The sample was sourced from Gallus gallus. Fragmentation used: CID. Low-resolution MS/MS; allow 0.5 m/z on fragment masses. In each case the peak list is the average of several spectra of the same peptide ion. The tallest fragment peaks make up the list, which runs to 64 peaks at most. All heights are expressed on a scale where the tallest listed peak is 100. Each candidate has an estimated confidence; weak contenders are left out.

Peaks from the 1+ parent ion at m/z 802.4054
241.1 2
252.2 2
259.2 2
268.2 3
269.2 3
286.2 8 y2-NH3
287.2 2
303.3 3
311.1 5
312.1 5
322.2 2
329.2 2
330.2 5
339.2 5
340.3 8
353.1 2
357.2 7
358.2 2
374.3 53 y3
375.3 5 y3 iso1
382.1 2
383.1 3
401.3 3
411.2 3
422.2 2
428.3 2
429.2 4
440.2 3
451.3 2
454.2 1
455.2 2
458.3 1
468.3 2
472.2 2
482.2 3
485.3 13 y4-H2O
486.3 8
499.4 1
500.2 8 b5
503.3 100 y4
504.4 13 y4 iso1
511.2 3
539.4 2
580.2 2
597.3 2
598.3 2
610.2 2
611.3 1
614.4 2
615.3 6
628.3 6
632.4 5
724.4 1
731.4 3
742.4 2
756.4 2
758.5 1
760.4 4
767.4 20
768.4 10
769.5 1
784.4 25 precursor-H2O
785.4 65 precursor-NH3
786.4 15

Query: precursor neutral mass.
That works out to 801.398 Da: (m/z − 1.00728) × 1.

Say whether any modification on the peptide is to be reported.
No.

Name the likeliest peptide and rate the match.
AVEEAQR (99%)

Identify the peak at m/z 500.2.
Peak m/z 500.2 -> b5: the first 5 residues (AVEEA), charge 1+.

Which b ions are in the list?
b5.